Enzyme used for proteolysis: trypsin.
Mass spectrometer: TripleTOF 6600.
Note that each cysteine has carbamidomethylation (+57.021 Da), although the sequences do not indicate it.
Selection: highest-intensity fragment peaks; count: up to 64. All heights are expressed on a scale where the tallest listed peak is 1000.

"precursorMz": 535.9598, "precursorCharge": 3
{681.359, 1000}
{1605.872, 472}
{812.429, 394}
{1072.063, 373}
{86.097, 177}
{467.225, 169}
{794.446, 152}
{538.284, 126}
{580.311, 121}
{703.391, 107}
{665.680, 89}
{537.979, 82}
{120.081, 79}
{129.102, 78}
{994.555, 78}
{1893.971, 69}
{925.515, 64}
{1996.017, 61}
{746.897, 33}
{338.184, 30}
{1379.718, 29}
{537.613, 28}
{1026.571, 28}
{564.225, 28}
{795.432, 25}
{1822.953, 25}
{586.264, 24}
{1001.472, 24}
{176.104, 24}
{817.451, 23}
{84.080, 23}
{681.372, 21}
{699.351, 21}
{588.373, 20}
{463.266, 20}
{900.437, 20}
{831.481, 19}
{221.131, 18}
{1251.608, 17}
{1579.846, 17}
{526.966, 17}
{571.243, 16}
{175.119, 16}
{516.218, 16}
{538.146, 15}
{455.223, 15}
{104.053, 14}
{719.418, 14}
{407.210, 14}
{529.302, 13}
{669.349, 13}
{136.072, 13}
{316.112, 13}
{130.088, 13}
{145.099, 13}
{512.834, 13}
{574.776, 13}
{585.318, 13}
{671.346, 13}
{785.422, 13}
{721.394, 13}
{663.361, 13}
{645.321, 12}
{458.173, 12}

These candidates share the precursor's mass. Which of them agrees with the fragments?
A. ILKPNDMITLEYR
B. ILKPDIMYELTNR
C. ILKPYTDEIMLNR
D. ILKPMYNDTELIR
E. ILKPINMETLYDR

Final answer: A, ILKPNDMITLEYR. Matched b and y ions stand at 13 for A, 4 for B, 4 for C, 4 for D and 4 for E.

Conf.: 99%
Identified fragments:
m/z 84.08: K-NH3 immonium
m/z 86.10: L/I immonium
m/z 104.05: M immonium
m/z 175.12: y1
m/z 338.18: y2
m/z 455.22: int. KPND
m/z 458.17: int. PNDM
m/z 463.27: b8++
m/z 467.23: y3
m/z 580.31: y4
m/z 681.36: y5
m/z 746.90: y12++
m/z 794.45: y6
m/z 812.43: b7
m/z 925.52: b8
m/z 1026.57: b9
m/z 1251.61: y10
m/z 1379.72: y11
m/z 1605.87: p